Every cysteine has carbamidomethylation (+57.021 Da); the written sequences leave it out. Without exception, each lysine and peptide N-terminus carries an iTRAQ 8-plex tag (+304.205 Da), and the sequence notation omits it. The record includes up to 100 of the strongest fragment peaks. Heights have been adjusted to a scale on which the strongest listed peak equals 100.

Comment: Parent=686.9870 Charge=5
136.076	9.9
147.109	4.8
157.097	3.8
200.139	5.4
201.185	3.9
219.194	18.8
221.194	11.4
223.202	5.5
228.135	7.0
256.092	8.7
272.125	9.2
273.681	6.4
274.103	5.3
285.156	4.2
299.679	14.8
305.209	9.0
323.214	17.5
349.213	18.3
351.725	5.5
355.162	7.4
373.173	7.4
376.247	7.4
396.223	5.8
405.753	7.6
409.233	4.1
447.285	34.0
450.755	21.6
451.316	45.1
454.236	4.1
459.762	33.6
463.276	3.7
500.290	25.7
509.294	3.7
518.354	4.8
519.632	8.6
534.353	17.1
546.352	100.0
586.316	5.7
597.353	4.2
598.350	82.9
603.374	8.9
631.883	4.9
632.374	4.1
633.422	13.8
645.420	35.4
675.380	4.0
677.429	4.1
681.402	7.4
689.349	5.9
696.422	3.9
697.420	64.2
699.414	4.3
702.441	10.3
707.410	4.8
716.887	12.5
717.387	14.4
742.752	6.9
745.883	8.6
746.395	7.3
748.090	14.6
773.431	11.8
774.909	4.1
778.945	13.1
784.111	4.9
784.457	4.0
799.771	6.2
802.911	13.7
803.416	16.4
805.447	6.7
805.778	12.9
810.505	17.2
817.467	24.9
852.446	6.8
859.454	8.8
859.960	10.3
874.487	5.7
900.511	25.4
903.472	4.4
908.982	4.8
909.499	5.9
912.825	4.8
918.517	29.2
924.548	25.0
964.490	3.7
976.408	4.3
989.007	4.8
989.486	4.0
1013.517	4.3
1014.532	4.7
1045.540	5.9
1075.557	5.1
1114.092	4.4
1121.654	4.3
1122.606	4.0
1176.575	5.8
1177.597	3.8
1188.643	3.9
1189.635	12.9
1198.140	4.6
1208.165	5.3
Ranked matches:
1. AAVVGDTVGDPFKDTSGPALNIVM(+15.99)K [0.99]
Chemical formula: C131[13C]21H252N37[15N]3O46S | Calculated mass: 3429.8946 Da | Explained intensity: 59% | Cleavages seen: 15 of 24 | From protein: H(+)-exporting diphosphatase (A0A172E6W5) | Position in protein: 19-43
Annotated peaks:
VG internal	157.10
LN-28 internal	200.14
LN internal	228.14
GDT-18 internal	256.09
VGD internal	272.13
GDT internal	274.10
y2^2	299.68
whole tag	305.21
y3^2	349.21
VGDT internal	373.17
b1	376.25
PALN internal	396.22
y4^2	405.75
b2	447.29
y1	451.32
a3	518.35
y2-64	534.35
b3	546.35
y2	598.35
y3-64	633.42
b4	645.42
y10^2	675.38
PFK internal	677.43
y3	697.42
b5	702.44
y15^3	748.09
y12-17^2	774.91
y17^3	805.45
y17^3 13C	805.78
y4	810.51
b6	817.47
b7-18	900.51
b7	918.52
y5	924.55
b19-18^2	1188.64
b10	1189.64

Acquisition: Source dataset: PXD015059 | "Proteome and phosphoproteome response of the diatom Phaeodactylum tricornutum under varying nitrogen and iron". The sample is from Phaeodactylum tricornutum. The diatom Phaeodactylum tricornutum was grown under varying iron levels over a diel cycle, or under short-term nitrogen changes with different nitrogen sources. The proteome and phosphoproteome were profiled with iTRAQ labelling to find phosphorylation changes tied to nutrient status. Sample conditions: material: cells. The digesting enzyme was trypsin. Measurements were performed with LTQ Orbitrap Velos as the instrument.